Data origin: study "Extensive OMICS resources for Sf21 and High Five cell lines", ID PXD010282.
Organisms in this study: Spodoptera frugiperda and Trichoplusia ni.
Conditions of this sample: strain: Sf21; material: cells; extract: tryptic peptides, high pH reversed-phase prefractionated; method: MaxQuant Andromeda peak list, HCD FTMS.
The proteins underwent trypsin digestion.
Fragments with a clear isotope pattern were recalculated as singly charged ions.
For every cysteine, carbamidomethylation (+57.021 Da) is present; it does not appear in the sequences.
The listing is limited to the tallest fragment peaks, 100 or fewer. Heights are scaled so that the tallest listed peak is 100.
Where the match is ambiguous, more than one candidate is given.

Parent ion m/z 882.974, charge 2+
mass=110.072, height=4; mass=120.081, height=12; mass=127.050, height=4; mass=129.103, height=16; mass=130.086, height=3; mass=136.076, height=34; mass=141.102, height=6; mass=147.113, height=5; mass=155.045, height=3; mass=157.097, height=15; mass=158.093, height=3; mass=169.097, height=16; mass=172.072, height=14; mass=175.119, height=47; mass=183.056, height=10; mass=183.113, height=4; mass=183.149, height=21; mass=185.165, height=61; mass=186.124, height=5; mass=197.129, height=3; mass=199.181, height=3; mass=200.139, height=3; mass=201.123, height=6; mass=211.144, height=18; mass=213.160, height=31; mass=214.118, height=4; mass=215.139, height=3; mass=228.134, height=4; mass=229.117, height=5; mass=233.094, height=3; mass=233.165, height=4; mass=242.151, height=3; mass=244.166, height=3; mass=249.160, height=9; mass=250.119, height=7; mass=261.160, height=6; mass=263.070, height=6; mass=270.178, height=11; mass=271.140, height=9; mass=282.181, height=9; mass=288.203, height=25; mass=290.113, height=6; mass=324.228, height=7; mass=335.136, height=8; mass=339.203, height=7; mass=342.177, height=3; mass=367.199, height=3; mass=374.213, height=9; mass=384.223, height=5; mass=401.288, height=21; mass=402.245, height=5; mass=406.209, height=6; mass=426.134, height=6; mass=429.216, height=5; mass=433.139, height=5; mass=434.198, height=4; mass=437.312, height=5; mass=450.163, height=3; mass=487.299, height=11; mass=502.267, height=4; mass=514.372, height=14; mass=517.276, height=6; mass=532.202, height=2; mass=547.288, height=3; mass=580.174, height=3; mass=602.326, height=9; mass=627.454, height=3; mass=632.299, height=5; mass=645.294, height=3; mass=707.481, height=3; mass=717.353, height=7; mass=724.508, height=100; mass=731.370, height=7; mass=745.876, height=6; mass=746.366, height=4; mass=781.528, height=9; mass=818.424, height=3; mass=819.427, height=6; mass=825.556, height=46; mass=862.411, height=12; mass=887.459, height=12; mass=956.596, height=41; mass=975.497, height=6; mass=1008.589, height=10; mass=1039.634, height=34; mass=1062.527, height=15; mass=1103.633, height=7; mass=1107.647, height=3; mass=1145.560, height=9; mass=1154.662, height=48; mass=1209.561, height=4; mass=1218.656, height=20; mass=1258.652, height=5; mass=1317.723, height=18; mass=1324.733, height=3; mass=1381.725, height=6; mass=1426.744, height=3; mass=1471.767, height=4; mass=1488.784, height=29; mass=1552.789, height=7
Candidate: IVGNYDM(+15.99)MTPILIIR, probability 0.99
Modified residues: oxidation on M7
Theoretical neutral mass: 1763.9314 Da
Matched intensity: 68%
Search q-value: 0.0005
Measured neutral mass: 1763.933 Da
Fragment assignments:
y1: 175.119
y2: 288.203
y3: 401.288
y4: 514.372
y5: 627.454
y6: 724.508
y7: 825.556
y8: 956.596
y9: 1103.633
y10: 1218.656
y11: 1381.725
y13: 1552.789
b2: 213.160
b3: 270.178
b4: 384.223
b5: 547.288
y1-NH3: 158.093
y6-NH3: 707.481
y9-CH4SO: 1039.634
y10-CH4SO: 1154.662
y11-CH4SO: 1317.723
y13-CH4SO: 1488.784
b4-NH3: 367.199
b6-NH3: 645.294
a2: 185.165
int. VG-CO: 129.103
int. VG: 157.097
int. GN: 172.072
int. PI-CO: 183.149
int. PI: 211.144
int. MT: 233.094
int. DM(+15.99): 263.070
int. VGN: 271.140
int. PIL: 324.228
int. GNY: 335.136
int. YDM(+15.99): 426.134
int. PILI: 437.312
int. GNYD: 450.163
immonium Y: 136.076